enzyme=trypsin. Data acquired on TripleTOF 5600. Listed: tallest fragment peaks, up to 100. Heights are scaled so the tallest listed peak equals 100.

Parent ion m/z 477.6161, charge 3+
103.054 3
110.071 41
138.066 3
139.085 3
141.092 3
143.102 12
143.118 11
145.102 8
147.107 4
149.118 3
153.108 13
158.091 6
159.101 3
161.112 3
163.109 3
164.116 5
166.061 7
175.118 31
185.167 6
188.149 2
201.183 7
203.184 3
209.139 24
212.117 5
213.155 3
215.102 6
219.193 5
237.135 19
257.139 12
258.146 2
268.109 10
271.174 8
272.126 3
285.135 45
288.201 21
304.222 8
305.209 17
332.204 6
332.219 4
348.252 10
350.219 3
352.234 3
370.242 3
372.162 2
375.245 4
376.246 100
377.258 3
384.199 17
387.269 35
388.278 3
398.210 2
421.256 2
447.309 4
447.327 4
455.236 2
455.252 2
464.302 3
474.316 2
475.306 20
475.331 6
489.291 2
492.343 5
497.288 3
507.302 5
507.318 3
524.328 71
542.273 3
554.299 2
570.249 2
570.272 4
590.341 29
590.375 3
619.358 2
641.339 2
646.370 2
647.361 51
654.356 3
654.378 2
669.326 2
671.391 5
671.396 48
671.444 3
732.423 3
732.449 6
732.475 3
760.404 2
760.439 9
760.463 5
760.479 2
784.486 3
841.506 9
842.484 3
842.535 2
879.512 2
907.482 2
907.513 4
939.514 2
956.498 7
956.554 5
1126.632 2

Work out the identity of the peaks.
y1 175.118; y2 288.201; y3 387.269; y4 524.328; y5 671.396; y6 784.486; y7 841.506; y7++ 421.256; b1 376.246; b2 475.306; b3 590.341; b4 647.361; b5 760.439; b6 907.513; y1-NH3 158.091; y2-NH3 271.174; y3-NH3 370.242; y4-NH3 507.302; y5-NH3 654.378; y8-NH3 939.514; a1 348.252; a2 447.327; a5 732.449; a6 879.512; internal VL-CO 185.167; internal HV-CO 209.139; internal VL 213.155; internal VD 215.102; internal HV 237.135; internal FH-CO 257.139; internal VDG 272.126; internal FH 285.135; internal HVL 350.219; internal FHV 384.199; internal GIFH 455.236; internal IFHV 497.288; immonium H 110.071; intact tag 305.209; internal FH-CO isotope 258.146; y3 isotope 388.278

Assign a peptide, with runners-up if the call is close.
1) (itraq8)-AVDGIFHVLR (prob. 99%)